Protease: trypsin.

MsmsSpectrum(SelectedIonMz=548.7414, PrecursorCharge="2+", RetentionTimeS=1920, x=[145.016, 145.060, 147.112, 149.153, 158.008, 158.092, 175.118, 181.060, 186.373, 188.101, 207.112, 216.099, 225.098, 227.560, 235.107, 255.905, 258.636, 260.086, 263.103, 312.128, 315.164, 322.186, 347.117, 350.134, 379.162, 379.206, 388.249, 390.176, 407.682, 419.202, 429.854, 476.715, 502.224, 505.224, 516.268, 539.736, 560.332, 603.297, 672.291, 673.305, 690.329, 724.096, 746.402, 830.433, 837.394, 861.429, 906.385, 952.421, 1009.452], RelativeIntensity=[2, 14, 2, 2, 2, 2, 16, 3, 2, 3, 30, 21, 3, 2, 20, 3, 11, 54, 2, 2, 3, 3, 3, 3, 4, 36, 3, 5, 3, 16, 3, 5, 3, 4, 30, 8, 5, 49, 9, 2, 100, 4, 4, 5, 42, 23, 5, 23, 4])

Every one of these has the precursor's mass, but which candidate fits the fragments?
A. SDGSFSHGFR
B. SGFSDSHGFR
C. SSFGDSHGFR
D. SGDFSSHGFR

Option D.

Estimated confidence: high, 99%
Fragment matches:
145.060 b2
158.092 y1-NH3
175.118 y1
207.112 int FS-CO
225.098 int SH
235.107 int FS
260.086 b3
263.103 int DF
312.128 int SSH
322.186 y2
350.134 int DFS
379.206 y3
419.202 y7++
476.715 y8++
505.224 y9++
516.268 y4
539.736 precursor-H2O++
603.297 y5
673.305 y6-NH3
690.329 y6
837.394 y7
952.421 y8
1009.452 y9